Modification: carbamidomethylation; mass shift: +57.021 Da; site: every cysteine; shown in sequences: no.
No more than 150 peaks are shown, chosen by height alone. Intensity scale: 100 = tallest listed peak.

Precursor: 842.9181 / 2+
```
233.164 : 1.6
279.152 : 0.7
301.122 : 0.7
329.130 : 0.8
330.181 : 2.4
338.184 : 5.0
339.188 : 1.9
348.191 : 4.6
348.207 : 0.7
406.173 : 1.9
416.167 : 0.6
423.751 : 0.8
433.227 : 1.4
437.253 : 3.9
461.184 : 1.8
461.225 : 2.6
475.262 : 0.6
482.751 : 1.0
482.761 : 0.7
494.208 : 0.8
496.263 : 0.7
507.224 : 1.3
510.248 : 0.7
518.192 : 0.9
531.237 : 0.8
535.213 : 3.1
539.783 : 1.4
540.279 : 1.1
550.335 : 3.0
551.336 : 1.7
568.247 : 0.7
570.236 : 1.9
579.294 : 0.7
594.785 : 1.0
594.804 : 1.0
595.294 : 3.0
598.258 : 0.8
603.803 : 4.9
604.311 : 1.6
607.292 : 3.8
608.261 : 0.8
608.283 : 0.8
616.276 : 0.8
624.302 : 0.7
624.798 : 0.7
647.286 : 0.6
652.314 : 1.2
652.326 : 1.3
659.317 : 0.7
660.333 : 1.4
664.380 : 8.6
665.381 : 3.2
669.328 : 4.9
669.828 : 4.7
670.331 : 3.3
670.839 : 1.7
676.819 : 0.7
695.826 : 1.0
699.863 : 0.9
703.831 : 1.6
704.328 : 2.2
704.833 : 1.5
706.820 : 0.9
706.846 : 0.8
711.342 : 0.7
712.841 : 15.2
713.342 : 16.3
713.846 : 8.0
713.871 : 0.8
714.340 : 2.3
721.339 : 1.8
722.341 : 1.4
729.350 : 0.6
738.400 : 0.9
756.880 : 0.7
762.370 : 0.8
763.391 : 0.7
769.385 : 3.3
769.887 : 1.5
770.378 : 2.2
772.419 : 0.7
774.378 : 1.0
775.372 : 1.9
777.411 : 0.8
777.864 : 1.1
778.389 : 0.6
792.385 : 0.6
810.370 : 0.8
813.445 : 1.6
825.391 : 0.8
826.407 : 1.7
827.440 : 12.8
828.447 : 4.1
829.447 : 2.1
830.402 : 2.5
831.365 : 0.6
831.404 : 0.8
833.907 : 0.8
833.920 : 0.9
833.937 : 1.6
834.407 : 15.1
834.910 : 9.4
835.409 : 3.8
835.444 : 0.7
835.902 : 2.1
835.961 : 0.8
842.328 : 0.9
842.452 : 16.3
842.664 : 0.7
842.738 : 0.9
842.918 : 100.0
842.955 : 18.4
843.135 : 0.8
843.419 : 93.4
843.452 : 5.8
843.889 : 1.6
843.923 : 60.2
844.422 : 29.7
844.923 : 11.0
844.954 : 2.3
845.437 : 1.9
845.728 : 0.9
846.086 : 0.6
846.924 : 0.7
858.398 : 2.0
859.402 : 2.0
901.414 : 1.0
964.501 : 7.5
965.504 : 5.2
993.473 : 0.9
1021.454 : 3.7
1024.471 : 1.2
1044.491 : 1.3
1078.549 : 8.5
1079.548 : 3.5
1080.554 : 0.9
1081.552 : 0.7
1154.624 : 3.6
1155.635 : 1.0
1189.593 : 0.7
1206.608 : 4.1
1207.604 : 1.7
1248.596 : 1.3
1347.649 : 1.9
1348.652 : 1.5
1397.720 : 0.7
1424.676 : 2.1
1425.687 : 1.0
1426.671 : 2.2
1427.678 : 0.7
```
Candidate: FISMQNHYNLVYR
Chance of being right: 99%
Elemental formula: C77H113N21O20S
Mass error: +1.5 ppm
Residues whose order the peaks leave open: Y12-R13
Matched peaks: parent++ 842.92, parent++ isotope 843.42, parent++ 2nd isotope 843.92, parent++ 3rd isotope 844.42, y11++ isotope 713.34, y11++ 712.84, parent-NH3++ 834.41, y6 827.44, parent-NH3++ isotope 834.91, y5 664.38, y8 1078.55, y11++ 2nd isotope 713.85, y7 964.50, y7 isotope 965.50, y2 338.18, y10++ 669.33, y9++ 603.80, y10++ isotope 669.83, b3 348.19, y6 isotope 828.45, y9 1206.61, y3 437.25, parent-NH3++ 2nd isotope 835.41, b5 607.29, b8 1021.45, y8 isotope 1079.55, y10++ 2nd isotope 670.33, y12++ 769.39, y5 isotope 665.38, y4 550.34, y9-NH3++ 595.29, b4-H2O 461.23, a7 830.40, b3-H2O 330.18, y11-NH3++ 704.33, y6 2nd isotope 829.45, y11 1424.68, b7 isotope 859.40, b7 858.40, b11 1347.65, y2 isotope 339.19, b6 721.34, SMQN internal 461.18, y9 isotope 1207.60, y4 isotope 551.34, y10++ 3rd isotope 670.84, y11-H2O++ 703.83, a2 233.16, b11 isotope 1348.65, y11-NH3++ isotope 704.83, y12++ isotope 769.89, y8++ 539.78, b6 isotope 722.34, b10 1248.60, y7++ 482.75, y11 isotope 1425.69, y8 2nd isotope 1080.55, b10-NH3++ 616.28, a7 isotope 831.40, parent-H2O++ 833.91, y8 3rd isotope 1081.55, b10++ 624.80, b9++ 568.25, a5 579.29, y9-NH3 1189.59

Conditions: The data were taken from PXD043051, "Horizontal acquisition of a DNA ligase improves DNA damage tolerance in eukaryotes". Taxon: Adineta vaga. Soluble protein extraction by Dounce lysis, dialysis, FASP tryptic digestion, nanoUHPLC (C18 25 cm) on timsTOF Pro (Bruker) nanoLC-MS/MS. Experimental condition: material: whole animal soluble protein extract. Cleavage enzyme: trypsin. These spectra were measured on timsTOF Pro.